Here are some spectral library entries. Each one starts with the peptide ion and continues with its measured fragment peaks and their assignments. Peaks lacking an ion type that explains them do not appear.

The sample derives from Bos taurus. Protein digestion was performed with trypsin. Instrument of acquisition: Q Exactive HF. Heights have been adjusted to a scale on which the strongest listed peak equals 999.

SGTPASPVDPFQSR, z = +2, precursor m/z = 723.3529
120.080   93 [imm(F)]
175.118   230 [y1]
238.117   86 [internal GTP-H2O]
246.110   70 [b3]
256.130   352 [internal GTP]
473.241   264 [y8++]
483.218   210 [b6-H2O]
507.760   89 [y9-H2O++]
516.757   226 [y9++]
567.275   124 [internal PASPVD]
600.803   240 [y11++]
601.301   258 [y11++ 13C]
634.330   999 [y5]
749.352   260 [y6]
945.479   732 [y8]
1032.506   313 [y9]
1103.540   106 [y10]
1200.591   112 [y11]
Est. probability: 0.99

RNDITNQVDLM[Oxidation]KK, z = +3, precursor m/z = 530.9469
129.102   999 [y1-H2O]
130.086   214 [y1-NH3]
147.112   419 [y1]
250.134   55 [b4++]
268.167   48 [y4++]
275.207   71 [y2]
291.652   77 [b5-H2O++]
300.657   105 [b5++]
357.678   46 [b6++]
386.179   278 [b3]
421.706   75 [b7++]
422.240   46 [y3]
430.731   82 [y7-NH3++]
499.263   384 [b4]
509.612   49 [p-CH4SO+++]
525.271   54 [p-NH3+++]
535.323   71 [y4]
582.296   141 [b5-H2O]
586.351   114 [y5-CH4SO]
600.312   309 [b5]
650.353   359 [y5]
685.416   91 [y6-CH4SO]
714.348   190 [b6]
749.419   175 [y6]
825.387   57 [b7-NH3]
842.404   222 [b7]
860.451   52 [y7-NH3]
Est. probability: 0.99

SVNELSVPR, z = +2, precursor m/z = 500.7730
70.066   163 [imm(P)]
72.081   188 [imm(V)]
84.045   20 [imm(E-H2O)]
86.097   248 [imm(L/I)]
87.056   119 [imm(N)]
102.055   23 [imm(E)]
159.113   999 [a2]
175.118   77 [y1]
187.108   266 [b2]
214.119   31 [internal VN]
216.097   85 [internal NE-CO]
226.082   57 [internal NE-H2O]
244.093   196 [internal NE]
255.145   78 [y2-NH3]
272.170   186 [y2]
301.150   75 [b3]
357.177   65 [internal NEL]
371.240   88 [y3]
402.200   27 [a4]
413.162   26 [b4-NH3]
430.193   38 [b4]
458.271   460 [y4]
571.355   356 [y5]
700.394   142 [y6]
797.412   49 [y7-NH3]
814.439   348 [y7]
Est. probability: 0.99

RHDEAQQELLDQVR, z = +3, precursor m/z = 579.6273
175.119   350 [y1]
269.621   261 [b4++]
305.141   261 [b5++]
369.169   661 [b6++]
402.247   570 [y3]
409.190   189 [b3]
433.198   653 [b7++]
489.202   477 [b8-NH3++]
497.720   775 [b8++]
517.276   783 [y4]
538.237   308 [b4]
609.271   532 [b5]
630.355   998 [y5]
737.335   799 [b6]
743.441   999 [y6]
872.480   540 [y7]
1000.543   289 [y8]
Est. probability: 0.99